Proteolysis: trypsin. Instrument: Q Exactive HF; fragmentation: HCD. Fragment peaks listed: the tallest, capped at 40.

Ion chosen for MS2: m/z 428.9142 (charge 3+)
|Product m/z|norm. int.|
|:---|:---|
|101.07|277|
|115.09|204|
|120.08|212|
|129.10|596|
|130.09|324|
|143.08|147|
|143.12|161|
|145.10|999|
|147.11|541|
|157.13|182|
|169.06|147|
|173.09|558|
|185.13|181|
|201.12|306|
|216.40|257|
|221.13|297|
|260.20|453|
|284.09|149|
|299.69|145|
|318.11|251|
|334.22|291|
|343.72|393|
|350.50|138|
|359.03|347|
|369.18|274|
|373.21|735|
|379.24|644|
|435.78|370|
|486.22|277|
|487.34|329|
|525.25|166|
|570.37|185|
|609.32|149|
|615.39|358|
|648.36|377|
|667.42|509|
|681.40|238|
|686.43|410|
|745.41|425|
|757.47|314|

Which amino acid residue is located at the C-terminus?
Lysine (K).

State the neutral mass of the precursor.
The neutral mass is 1283.721 Da, from (m/z − 1.00728) × 3.

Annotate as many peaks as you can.
147.11 = y1 +K | 260.20 = y2 +L | 487.34 = y4 +AR | 615.39 = y5 +Q | 686.43 = y6 +A | 343.72 = y6++ | 757.47 = y7 +A | 379.24 = y7++ | 435.78 = y8++ +L | 129.10 = y1-H2O | 130.09 = y1-NH3 | 299.69 = y5-NH3++ | 169.06 = b2-H2O | 284.09 = b3-H2O | 101.07 = imm(Q)

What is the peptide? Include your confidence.
- EGDLLAAQARLK, probability 0.99